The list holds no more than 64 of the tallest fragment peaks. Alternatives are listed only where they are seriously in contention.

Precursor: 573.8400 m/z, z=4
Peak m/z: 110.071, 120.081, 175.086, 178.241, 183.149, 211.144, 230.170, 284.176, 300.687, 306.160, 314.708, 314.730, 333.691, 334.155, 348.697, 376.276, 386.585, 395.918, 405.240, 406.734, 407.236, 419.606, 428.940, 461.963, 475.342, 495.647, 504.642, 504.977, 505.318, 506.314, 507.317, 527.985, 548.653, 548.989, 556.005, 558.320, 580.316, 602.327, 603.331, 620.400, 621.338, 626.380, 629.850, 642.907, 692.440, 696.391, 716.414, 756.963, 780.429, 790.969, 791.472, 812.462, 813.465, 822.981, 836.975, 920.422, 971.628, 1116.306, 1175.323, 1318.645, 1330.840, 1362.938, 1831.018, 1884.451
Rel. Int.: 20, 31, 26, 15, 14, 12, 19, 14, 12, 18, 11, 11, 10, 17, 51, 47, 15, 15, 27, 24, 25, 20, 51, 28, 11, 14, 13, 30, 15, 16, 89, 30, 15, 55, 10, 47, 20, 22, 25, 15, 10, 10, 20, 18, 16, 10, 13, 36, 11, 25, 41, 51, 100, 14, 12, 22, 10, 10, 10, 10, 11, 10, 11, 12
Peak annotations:
y2+	507.317
b7+++	428.940
y1+	376.276
b10+++	558.320
b9++	756.963
b9+++	504.977
b8+++	461.963
cleaved tag	230.170
b7++	642.907
b8++	692.440
b6+++	395.918
y3+	620.400
b10++	836.975
b3++	300.687
y4+	780.429
Candidate peptides:
- (tmt)-RVDDK(tmt)LVVEC(cam)IMK(tmt) - 99%
Cleavages seen: 8 of 12 | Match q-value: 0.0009 | Organism: Felis catus | Observed mass: 2291.331 Da | Order taken from the database: R1-D3, D4-L6

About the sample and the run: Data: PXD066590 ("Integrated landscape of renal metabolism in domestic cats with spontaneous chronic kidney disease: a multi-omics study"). The sample is from Felis catus. Conditions of this sample: material: kidney medulla. Enzymatic digestion was performed using trypsin. The mass spectrometer was Orbitrap Fusion Lumos.